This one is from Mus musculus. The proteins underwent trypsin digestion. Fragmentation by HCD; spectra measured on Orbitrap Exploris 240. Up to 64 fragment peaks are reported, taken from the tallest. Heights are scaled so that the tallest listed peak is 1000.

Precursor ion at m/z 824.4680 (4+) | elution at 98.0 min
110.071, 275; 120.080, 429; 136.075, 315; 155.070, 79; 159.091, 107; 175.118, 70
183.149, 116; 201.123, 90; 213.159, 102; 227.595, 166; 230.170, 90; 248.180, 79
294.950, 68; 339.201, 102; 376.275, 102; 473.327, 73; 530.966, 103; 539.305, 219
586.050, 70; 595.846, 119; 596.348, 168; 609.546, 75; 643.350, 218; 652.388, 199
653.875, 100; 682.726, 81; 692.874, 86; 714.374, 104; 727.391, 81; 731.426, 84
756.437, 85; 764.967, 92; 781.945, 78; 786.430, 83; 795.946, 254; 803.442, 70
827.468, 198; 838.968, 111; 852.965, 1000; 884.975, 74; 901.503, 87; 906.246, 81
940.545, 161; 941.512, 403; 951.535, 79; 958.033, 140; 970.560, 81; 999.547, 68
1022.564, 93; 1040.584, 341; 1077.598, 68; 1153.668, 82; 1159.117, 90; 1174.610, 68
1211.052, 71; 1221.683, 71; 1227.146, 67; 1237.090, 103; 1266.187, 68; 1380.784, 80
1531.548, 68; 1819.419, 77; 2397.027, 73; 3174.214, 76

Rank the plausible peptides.
(tmt)-HAFEIIHLLTGENPLQVLVNAIINSGPR
Probability correct: 0.99
Could also be: -

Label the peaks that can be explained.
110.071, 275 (H immonium); 120.080, 429 (F immonium); 136.075, 315 (unknown); 155.070, 79 (unknown); 159.091, 107 (unknown); 175.118, 70 (y1)
183.149, 116 (unknown); 201.123, 90 (unknown); 213.159, 102 (internal-VL); 227.595, 166 (unknown); 230.170, 90 (cleaved tag); 248.180, 79 (unknown)
294.950, 68 (unknown); 339.201, 102 (internal-PLQ); 376.275, 102 (unknown); 473.327, 73 (unknown); 530.966, 103 (b12³⁺); 539.305, 219 (b7²⁺)
586.050, 70 (unknown); 595.846, 119 (b8²⁺); 596.348, 168 (b8²⁺+i); 609.546, 75 (unknown); 643.350, 218 (y6); 652.388, 199 (b9²⁺)
653.875, 100 (unknown); 682.726, 81 (unknown); 692.874, 86 (unknown); 714.374, 104 (b4); 727.391, 81 (unknown); 731.426, 84 (b11²⁺)
756.437, 85 (y7); 764.967, 92 (unknown); 781.945, 78 (unknown); 786.430, 83 (unknown); 795.946, 254 (b12²⁺); 803.442, 70 (unknown)
827.468, 198 (b5); 838.968, 111 (unknown); 852.965, 1000 (b13²⁺); 884.975, 74 (unknown); 901.503, 87 (b14²⁺); 906.246, 81 (unknown)
940.545, 161 (b6); 941.512, 403 (y9); 951.535, 79 (unknown); 958.033, 140 (b15²⁺); 970.560, 81 (unknown); 999.547, 68 (unknown)
1022.564, 93 (y10-H2O); 1040.584, 341 (y10); 1077.598, 68 (b7); 1153.668, 82 (y11); 1159.117, 90 (unknown); 1174.610, 68 (unknown)
1211.052, 71 (unknown); 1221.683, 71 (unknown); 1227.146, 67 (unknown); 1237.090, 103 (unknown); 1266.187, 68 (unknown); 1380.784, 80 (y13)
1531.548, 68 (unknown); 1819.419, 77 (unknown); 2397.027, 73 (unknown); 3174.214, 76 (unknown)

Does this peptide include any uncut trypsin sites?
Missed sites: 0.

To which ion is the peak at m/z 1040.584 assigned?
m/z 1040.584 corresponds to y10, i.e. the last 10 residues (VNAIINSGPR), charge 1+.

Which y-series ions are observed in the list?
y1, y6, y7, y9, y10, y11 and y13.